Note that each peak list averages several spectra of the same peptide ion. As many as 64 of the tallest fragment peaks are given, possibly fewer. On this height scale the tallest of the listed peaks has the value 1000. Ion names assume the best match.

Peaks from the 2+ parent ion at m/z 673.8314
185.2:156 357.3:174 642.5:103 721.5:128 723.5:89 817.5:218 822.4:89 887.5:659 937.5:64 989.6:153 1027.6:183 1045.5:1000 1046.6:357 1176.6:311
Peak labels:
mz,ion
887.5,y8
1045.5,y10 +GT
1176.6,y11 +M
1027.6,y10-H2O
1046.6,y10 isotope
Candidate sequences:
1) VAMGTAC[Carbamidomethyl]DLVGPR 0.90
Modifications: carbamidomethylation on C7
Chemical formula: C55H95N17O18S2
Theoretical neutral mass: 1345.6482 Da
Explained intensity: 68%
Bonds covered: 3 of 12

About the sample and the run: The sample analysed here came from Zea mays. Dissociation method: HCD. Low-resolution MS/MS; allow 0.5 m/z on fragment masses.